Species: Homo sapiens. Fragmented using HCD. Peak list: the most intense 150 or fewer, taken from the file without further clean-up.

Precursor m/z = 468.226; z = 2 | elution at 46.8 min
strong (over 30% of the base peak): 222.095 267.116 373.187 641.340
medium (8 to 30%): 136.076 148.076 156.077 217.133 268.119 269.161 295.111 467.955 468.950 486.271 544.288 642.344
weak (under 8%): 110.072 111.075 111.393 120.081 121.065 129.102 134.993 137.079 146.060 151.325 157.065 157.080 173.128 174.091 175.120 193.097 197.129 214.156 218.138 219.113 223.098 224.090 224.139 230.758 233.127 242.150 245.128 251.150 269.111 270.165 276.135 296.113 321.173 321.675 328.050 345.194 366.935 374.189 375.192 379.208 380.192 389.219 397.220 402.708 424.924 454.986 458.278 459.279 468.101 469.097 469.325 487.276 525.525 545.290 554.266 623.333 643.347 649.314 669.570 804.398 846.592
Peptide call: MYPFQIH (prob. 99%)
Share of listed intensity explained: 75%
Bonds covered: 6 of 6
Order not shown by the fragments: none
Labelled peaks:
156.077	y1
269.161	y2
397.220	y3
544.288	y4
641.340	y5
321.173	y5^2+
804.398	y6
402.708	y6^2+
295.111	b2
251.150	y2-18
379.208	y3-18
380.192	y3-17
267.116	a2
214.156	int QI-28
217.133	int PF-28
242.150	int QI
245.128	int PF
276.135	int FQ
373.187	int PFQ
389.219	int FQI
486.271	int PFQI
110.072	Imm-H
120.081	Imm-F
136.076	Imm-Y
111.075	Imm-H 13C
137.079	Imm-Y 13C
157.080	y1 13C
218.138	int PF-28 13C
268.119	a2 13C
270.165	y2 13C
296.113	b2 13C
321.675	y5^2+ 13C
374.189	int PFQ 13C
375.192	int PFQ 13C2
487.276	int PFQI 13C
545.290	y4 13C
642.344	y5 13C
643.347	y5 13C2